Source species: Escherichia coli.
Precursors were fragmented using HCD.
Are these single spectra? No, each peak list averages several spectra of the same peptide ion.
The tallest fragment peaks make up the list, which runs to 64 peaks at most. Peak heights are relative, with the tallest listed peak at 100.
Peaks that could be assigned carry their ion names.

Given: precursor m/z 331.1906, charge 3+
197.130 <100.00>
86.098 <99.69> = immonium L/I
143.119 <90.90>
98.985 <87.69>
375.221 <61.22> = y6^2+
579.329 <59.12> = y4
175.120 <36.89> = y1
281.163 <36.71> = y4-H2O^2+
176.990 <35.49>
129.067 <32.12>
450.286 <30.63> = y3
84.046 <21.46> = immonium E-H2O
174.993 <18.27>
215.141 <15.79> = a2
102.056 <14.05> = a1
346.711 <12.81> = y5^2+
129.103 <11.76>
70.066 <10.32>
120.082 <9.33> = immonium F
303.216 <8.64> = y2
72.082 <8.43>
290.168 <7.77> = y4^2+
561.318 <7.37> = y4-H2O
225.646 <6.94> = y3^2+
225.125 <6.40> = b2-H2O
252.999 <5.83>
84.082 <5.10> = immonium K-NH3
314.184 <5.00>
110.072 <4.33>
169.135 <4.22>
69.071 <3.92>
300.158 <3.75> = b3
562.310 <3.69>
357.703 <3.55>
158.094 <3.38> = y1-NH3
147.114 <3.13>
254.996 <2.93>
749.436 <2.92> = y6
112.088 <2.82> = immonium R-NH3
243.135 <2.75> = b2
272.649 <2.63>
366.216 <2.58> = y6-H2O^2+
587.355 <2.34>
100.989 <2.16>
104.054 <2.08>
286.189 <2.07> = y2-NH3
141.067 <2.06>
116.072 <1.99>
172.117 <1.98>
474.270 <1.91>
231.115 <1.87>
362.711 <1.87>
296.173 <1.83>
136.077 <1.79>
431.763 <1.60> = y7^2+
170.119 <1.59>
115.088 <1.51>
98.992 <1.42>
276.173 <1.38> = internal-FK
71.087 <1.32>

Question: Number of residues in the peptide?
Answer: 8 residues in total.

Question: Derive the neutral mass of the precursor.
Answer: With 1.00728 as the proton mass, (m/z − 1.00728) × 3 = 990.550 Da.

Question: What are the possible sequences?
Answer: EIGLEFKR [0.99]